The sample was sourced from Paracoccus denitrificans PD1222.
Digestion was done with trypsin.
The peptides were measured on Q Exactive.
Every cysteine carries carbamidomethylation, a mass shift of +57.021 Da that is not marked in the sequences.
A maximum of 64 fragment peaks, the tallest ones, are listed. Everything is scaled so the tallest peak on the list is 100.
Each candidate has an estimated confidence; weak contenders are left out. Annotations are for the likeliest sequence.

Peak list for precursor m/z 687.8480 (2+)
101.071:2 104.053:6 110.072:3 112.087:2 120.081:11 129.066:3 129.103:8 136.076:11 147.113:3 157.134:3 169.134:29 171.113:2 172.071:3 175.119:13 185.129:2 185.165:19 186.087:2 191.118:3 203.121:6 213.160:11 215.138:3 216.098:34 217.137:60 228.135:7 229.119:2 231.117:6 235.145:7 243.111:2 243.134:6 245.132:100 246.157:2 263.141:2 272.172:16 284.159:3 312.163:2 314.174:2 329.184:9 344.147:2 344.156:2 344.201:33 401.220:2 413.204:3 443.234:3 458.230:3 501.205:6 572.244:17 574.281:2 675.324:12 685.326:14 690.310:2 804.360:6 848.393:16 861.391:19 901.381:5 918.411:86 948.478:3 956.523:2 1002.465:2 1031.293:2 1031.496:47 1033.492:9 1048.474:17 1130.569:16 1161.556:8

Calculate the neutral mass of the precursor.
In daltons, 1373.681, from (m/z − 1.00728) × 2.

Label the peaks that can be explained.
* 104.05 = Imm-M
* 112.09 = Imm-R-NH3
* 171.11 = internal LG
* 172.07 = internal NG
* 175.12 = y1+
* 185.17 = internal VL-CO
* 203.12 = internal MV-CO
* 213.16 = internal VL
* 217.14 = a2+
* 228.14 = internal LGG
* 231.12 = internal MV
* 245.13 = b2+
* 272.17 = y2+
* 344.20 = b3+
* 401.22 = internal MVLG
* 443.23 = y4+
* 574.28 = y5+
* 675.32 = y6+
* 804.36 = y7+
* 861.39 = y8+
* 901.38 = y9-NH3+
* 918.41 = y9+
* 1031.50 = y10+
* 1130.57 = y11+

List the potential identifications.
LMVLGGETMNGPR - near certain

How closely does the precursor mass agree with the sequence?
Referenced to the computed m/z of 687.8470, the error is +1.4 ppm.

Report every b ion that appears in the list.
b2 and b3.